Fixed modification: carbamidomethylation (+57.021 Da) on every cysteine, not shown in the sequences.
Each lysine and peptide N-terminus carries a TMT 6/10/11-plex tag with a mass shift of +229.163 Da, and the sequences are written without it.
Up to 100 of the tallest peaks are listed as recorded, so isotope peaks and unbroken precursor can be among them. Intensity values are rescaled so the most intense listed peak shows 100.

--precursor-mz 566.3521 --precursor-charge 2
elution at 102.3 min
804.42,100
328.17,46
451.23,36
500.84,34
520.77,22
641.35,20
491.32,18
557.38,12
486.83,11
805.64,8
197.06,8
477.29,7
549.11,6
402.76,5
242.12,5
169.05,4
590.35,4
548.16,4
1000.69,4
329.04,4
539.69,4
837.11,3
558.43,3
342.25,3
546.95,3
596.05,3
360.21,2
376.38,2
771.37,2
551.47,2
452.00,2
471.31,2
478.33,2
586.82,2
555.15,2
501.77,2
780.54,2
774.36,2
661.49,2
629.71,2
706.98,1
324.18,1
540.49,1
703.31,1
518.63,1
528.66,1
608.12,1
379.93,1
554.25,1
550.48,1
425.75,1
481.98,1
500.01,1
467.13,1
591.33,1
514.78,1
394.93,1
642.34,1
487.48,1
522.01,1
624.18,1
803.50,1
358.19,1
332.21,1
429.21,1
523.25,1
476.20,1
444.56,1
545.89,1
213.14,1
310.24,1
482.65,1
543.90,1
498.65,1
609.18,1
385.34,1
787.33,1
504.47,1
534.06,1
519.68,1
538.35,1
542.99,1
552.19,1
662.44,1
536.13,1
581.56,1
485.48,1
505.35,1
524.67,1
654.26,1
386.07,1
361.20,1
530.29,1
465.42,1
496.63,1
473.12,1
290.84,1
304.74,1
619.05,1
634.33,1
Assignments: 328.17 y3, 491.32 y4, 641.35 b4, 804.42 b5, 1000.69 b7, 557.38 prec-H2O++, 642.34 b4 M+1
Assignment: QIGLYPVL
Confidence in the match: 99%
Modifications: only the fixed ones; Theoretical neutral mass: 1130.6902 Da; Share of listed intensity explained: 44%; Backbone bonds with an ion: 3 of 7; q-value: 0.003; Measured neutral mass: 1130.690 Da; Termini: one end was not made by the enzyme; Residues whose order the peaks leave open: Q1-L4, P6-V7

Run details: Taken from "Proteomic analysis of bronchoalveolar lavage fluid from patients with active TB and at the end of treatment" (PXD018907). Organism of origin: Homo sapiens. Exploratory study of the host proteome in bronchoalveolar lavage fluid supernatant from tuberculosis patients, comparing active pretreatment TB cases with clinically cured patients at the end of standard 6-month therapy (one of whom later relapsed). All ten patient samples were multiplexed in a single TMT 10-plex set and fractionated into 10 fractions before LC-MS. Sample details: material: bronchoalveolar lavage fluid supernatant; mixed groups: active TB pretreatment and end of treatment in one TMT set; extract: albumin and IgG depleted, C18 StageTip fractionated peptides; fraction: fraction 6. Digestion protease: trypsin. Mass spectrometer: Orbitrap Fusion Lumos. Fragmentation method: CID. Fragment m/z values are accurate only to about 0.5.